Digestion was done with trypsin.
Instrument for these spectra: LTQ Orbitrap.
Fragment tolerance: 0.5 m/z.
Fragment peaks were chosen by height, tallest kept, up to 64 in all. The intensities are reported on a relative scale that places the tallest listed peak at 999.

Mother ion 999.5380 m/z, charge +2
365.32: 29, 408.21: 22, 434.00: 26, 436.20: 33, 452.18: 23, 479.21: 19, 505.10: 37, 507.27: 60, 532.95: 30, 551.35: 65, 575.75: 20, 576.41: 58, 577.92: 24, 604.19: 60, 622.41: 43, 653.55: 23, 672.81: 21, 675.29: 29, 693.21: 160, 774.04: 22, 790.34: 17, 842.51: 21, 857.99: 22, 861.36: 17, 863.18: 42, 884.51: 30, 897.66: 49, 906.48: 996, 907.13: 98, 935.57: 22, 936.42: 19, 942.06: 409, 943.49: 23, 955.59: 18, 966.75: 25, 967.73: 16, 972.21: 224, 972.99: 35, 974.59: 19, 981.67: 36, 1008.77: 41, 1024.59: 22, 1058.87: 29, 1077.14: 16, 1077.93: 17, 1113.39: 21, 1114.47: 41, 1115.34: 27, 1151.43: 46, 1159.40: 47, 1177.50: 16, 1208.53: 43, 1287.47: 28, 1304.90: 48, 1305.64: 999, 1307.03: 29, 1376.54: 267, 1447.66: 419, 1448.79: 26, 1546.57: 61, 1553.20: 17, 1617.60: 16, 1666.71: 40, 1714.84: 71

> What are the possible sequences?
DAPPAVAAPGPGLYFEIGKK [high, 99%]

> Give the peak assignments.
1305.64 -> y12 | 906.48 -> y18++ | 1447.66 -> y14 | 942.06 -> y19++ | 1376.54 -> y13 | 693.21 -> b8 | 1714.84 -> y17 | 604.19 -> b7-H2O | 576.41 -> y10++ | 1151.43 -> y10 | 1208.53 -> y11 | 1114.47 -> b13 | 1666.71 -> b17 | 675.29 -> b8-H2O | 1115.34 -> b13 isotope | 1448.79 -> y14 isotope | 434.00 -> b5-H2O | 452.18 -> b5 | 774.04 -> y15++ | 857.99 -> y17++ | 790.34 -> b9

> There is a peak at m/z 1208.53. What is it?
Peak m/z 1208.53 -> y11: the last 11 residues (GPGLYFEIGKK), charge 1+.

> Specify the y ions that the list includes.
y10, y11, y12, y13, y14, y15, y17, y18 and y19.

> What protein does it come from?
Mitochondrial outer membrane protein porin 4 (VDAC4, Q0JJV1), residues 35 to 54; it is shared, with other genes numbering 1.